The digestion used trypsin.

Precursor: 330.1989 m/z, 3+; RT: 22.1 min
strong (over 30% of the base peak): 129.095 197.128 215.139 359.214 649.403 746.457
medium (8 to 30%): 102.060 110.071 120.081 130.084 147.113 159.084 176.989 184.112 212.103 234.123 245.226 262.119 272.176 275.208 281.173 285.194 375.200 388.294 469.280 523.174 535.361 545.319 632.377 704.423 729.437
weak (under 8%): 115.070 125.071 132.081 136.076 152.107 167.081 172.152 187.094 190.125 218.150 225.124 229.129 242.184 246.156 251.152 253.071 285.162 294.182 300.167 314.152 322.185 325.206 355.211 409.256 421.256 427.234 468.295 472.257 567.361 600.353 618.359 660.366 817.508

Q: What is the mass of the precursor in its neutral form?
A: 987.575 Da, calculated as (m/z − 1.00728) × 3.

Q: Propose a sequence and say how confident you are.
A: ELPNFLKK, firm

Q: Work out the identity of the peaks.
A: 120.081 (imm(F)), 130.084 (y1-17), 147.113 (y1), 215.139 (a2), 225.124 (b2-18), 275.208 (y2), 325.206 (y5^2), 375.200 (int(NFL)), 388.294 (y3), 472.257 (int(LPNF)), 535.361 (y4), 600.353 (int(PNFLK)), 632.377 (y5-17), 649.403 (y5), 729.437 (y6-17), 746.457 (y6)